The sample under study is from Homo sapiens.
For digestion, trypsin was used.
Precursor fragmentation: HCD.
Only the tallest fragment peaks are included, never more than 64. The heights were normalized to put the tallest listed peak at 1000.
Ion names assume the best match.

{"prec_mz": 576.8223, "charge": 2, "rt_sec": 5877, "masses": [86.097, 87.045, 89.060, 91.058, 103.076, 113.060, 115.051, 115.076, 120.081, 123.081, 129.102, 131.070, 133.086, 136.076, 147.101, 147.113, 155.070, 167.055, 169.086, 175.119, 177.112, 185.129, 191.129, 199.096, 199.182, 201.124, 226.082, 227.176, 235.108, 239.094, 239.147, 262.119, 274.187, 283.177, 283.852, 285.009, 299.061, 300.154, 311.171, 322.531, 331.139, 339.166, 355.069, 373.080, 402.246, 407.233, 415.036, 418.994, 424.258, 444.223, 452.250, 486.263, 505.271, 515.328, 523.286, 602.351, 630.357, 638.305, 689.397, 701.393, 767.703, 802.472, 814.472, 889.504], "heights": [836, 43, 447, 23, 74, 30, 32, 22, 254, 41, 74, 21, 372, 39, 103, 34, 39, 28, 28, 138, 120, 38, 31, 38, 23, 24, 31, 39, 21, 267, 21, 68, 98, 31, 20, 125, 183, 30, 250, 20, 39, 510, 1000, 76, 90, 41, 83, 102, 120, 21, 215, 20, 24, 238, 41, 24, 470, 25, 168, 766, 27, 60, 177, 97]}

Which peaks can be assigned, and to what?
- 175.119: y1 +R
- 274.187: y2 +V
- 402.246: y3 +Q
- 515.328: y4 +I
- 630.357: y5 +D
- 701.393: y6 +A
- 814.472: y7 +L
- 226.082: b2 +(-17.03)-QN
- 339.166: b3 +L
- 452.250: b4 +L
- 523.286: b5 +A
- 311.171: a3
- 424.258: a4
- 185.129: LA internal
- 199.182: LL-CO internal
- 227.176: LL internal
- 300.154: LAD internal
- 86.097: imm(L/I)

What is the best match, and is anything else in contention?
(-17.03)-QNLLADIQVR
Conf.: secure, 99%

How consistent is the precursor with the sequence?
Computed m/z 576.8222, giving +0.2 ppm error.